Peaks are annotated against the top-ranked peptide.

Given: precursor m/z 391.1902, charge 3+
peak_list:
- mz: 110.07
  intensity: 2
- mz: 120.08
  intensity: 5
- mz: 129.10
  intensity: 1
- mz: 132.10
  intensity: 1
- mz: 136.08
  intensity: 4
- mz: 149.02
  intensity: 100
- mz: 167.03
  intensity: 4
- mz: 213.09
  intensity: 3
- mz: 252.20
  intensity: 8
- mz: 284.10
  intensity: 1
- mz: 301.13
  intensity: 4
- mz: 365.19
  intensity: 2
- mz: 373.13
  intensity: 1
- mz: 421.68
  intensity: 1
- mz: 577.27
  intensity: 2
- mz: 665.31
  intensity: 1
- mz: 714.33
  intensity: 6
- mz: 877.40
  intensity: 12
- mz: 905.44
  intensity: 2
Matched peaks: y1+ 132.10; b2+ 301.13; b5+ 665.31; b7+ 877.40; immonium H 110.07; immonium Y 136.08
Best candidate: YHNLHPDYI
Estimated confidence: high
PTMs: none | Formula: C55H74N14O15 | Share of listed intensity explained: 16% | Cleavages seen: 4 of 8 | Organism: Homo sapiens | Order not fixed by the main ion series: Y1-H2, N3-H5, P6-D7

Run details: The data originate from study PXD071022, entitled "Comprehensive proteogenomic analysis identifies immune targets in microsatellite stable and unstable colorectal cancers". Sample species: Homo sapiens. Sample conditions: material: primary tumor tissue (colon); clinical group: colorectal adenocarcinoma; extract: HLA class I peptides (W6/32 immunoprecipitation). Digestion protocol: none (no protease). Data were collected on Orbitrap Ascend.